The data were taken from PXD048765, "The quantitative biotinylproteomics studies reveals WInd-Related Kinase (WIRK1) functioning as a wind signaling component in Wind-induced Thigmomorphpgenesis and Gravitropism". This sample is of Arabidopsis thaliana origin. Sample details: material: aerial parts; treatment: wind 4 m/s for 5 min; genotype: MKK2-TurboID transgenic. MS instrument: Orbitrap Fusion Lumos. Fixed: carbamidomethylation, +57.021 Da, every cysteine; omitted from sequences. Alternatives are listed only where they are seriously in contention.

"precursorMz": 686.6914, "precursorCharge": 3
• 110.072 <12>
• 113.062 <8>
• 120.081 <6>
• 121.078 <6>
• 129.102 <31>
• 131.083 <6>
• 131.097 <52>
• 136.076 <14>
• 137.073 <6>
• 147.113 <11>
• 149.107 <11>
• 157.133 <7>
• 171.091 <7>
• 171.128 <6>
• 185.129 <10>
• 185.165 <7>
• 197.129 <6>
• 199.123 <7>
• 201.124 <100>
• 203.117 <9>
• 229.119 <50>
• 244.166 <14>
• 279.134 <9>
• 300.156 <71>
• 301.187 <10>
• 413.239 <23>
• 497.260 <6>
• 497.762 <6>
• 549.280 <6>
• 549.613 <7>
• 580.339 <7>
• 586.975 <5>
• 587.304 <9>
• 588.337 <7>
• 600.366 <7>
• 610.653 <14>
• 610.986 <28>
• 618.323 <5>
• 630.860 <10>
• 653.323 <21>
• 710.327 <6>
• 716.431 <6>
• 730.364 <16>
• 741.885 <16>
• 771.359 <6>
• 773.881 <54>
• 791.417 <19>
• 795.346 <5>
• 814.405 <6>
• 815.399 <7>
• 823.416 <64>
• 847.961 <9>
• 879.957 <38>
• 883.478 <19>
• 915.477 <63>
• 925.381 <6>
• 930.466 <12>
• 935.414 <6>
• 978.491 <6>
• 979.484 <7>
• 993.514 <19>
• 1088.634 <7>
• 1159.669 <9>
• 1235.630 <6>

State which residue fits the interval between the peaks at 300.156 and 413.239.
A difference of 113.083 is observed; it matches leucine or isoleucine (L/I), residue mass 113.084.

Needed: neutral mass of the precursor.
The calculation (m/z − 1.00728) × 3 returns 2057.052 Da.

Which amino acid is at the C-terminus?
Lysine [K].

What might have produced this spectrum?
  DIALVSSHSAVM[Oxidation]DKSTVGPK | 99%

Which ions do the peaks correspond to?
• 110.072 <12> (immonium H)
• 113.062 <8> (?)
• 120.081 <6> (?)
• 121.078 <6> (?)
• 129.102 <31> (y1-H2O)
• 131.083 <6> (?)
• 131.097 <52> (?)
• 136.076 <14> (?)
• 137.073 <6> (?)
• 147.113 <11> (y1)
• 149.107 <11> (?)
• 157.133 <7> (internal IA-CO)
• 171.091 <7> (?)
• 171.128 <6> (?)
• 185.129 <10> (internal IA)
• 185.165 <7> (?)
• 197.129 <6> (?)
• 199.123 <7> (?)
• 201.124 <100> (a2)
• 203.117 <9> (?)
• 229.119 <50> (b2)
• 244.166 <14> (y2)
• 279.134 <9> (?)
• 300.156 <71> (b3)
• 301.187 <10> (y3)
• 413.239 <23> (b4)
• 497.260 <6> (?)
• 497.762 <6> (?)
• 549.280 <6> (?)
• 549.613 <7> (?)
• 580.339 <7> (?)
• 586.975 <5> (y17 3+)
• 587.304 <9> (y17 3+ 13C)
• 588.337 <7> (y6)
• 600.366 <7> (?)
• 610.653 <14> (y18 3+)
• 610.986 <28> (y18 3+ 13C)
• 618.323 <5> (y12 2+)
• 630.860 <10> (?)
• 653.323 <21> (?)
• 710.327 <6> (?)
• 716.431 <6> (y7)
• 730.364 <16> (y14 2+)
• 741.885 <16> (y15-CH4SO 2+)
• 771.359 <6> (?)
• 773.881 <54> (y15 2+)
• 791.417 <19> (?)
• 795.346 <5> (?)
• 814.405 <6> (?)
• 815.399 <7> (?)
• 823.416 <64> (?)
• 847.961 <9> (y17-CH4SO 2+)
• 879.957 <38> (y17 2+)
• 883.478 <19> (y18-CH4SO 2+)
• 915.477 <63> (y18 2+)
• 925.381 <6> (?)
• 930.466 <12> (?)
• 935.414 <6> (?)
• 978.491 <6> (y9)
• 979.484 <7> (y9 13C)
• 993.514 <19> (?)
• 1088.634 <7> (?)
• 1159.669 <9> (?)
• 1235.630 <6> (y12)